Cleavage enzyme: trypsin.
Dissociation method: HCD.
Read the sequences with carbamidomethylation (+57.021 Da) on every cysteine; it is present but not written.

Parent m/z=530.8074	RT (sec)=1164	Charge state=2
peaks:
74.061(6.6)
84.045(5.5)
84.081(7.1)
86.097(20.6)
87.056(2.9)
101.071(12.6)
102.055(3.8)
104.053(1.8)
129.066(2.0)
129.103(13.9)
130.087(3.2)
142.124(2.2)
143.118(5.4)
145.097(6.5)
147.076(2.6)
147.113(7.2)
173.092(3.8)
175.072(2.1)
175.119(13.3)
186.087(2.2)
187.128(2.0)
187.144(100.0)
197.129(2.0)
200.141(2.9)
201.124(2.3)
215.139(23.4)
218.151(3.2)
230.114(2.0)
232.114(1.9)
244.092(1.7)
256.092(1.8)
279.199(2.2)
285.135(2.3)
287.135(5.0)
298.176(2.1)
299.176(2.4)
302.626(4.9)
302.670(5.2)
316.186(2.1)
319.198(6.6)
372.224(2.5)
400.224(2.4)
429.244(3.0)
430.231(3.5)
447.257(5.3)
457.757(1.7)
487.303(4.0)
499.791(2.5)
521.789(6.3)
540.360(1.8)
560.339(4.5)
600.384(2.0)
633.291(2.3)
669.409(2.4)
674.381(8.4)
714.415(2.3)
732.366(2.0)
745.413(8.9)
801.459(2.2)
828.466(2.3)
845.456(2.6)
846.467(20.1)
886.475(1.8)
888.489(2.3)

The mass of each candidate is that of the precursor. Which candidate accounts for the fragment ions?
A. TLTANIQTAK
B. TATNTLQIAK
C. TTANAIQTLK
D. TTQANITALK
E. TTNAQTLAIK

The peptide is TLTANIQTAK (A).

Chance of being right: 0.90
Fragment annotation: a1 at 74.061 | imm. Q-NH3 at 84.045 | imm. K-NH3 at 84.081 | imm. L/I at 86.097 | imm. N at 87.056 | imm. Q at 101.071 | y1-H2O at 129.103 | y1-NH3 at 130.087 | internal TA-CO at 145.097 | y1 at 147.113 | internal TA at 173.092 | internal AN at 186.087 | a2 at 187.144 | b2-H2O at 197.129 | y2-H2O at 200.141 | y2-NH3 at 201.124 | b2 at 215.139 | y2 at 218.151 | internal QT at 230.114 | internal TAN at 287.135 | b3-H2O at 298.176 | b3 at 316.186 | y3 at 319.198 | y4-H2O at 429.244 | y4-NH3 at 430.231 | y4 at 447.257 | y5 at 560.339 | y6 at 674.381 | y7 at 745.413 | y8-H2O at 828.466 | y8 at 846.467